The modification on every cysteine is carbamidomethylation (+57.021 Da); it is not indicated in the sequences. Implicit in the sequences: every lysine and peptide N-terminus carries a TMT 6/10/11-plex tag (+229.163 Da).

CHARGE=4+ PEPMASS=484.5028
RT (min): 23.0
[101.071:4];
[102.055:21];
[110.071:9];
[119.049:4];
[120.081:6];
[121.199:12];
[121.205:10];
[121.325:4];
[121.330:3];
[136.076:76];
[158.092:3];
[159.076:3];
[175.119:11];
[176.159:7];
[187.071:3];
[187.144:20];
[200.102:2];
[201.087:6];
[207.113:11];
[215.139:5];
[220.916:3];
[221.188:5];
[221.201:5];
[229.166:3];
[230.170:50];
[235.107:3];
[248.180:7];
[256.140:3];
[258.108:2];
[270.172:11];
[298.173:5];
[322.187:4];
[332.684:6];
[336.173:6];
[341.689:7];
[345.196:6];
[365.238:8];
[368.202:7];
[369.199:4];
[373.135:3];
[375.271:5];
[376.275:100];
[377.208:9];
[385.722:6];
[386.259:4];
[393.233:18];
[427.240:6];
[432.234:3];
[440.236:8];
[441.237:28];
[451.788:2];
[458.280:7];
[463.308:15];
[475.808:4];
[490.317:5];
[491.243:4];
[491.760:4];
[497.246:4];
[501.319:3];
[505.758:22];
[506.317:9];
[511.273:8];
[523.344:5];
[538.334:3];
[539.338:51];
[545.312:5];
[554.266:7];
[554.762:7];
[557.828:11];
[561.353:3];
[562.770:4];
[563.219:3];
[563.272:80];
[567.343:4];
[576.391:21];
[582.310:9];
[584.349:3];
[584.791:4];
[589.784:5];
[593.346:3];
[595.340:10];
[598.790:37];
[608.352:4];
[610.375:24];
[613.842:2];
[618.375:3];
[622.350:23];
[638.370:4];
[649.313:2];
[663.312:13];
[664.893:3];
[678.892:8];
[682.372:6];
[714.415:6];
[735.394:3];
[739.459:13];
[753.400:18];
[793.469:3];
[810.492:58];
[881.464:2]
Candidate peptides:
- DLHSAQEDAEAYK, confident
Molecular formula: C78[13C]8H133N19[15N]2O29
Calculated monoisotopic mass: 1933.9787 Da
Share of listed intensity explained: 61%
Measured neutral mass: 1933.982 Da
Identified fragments:
101.071  Q immonium
102.055  E immonium
110.071  H immonium
136.076  Y immonium
159.076  SA internal
187.071  DA internal
200.102  AQ internal
201.087  AE internal
207.113  AY-CO internal
230.170  tag ion
235.107  AY internal
258.108  QE internal
270.172  y_2²⁺
298.173  b_3²⁺
332.684  b_4-H2O²⁺
341.689  b_4²⁺
345.196  b_1
368.202  b_5-H2O²⁺
373.135  QED internal
376.275  y_1
377.208  b_5²⁺
432.234  b_6-H2O²⁺
441.237  b_6²⁺
458.280  b_2
497.246  b_7-NH3²⁺
505.758  b_7²⁺
539.338  y_2
554.266  b_8-H2O²⁺
554.762  b_8-NH3²⁺
563.272  b_8²⁺
567.343  a_3
589.784  b_9-H2O²⁺
593.346  y_3-NH3
595.340  b_3
598.790  b_9²⁺
610.375  y_3
663.312  b_10²⁺
682.372  b_4
735.394  b_5-H2O
753.400  b_5
881.464  b_6

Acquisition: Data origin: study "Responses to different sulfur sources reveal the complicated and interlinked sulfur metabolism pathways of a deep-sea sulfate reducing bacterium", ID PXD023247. Species sampled: Oceanidesulfovibrio marinus. Recorded for this sample: run type: fraction series; strain: CS1; material: cells. Digestion was done with trypsin. Precursors were fragmented using HCD; instrument: Q Exactive Plus.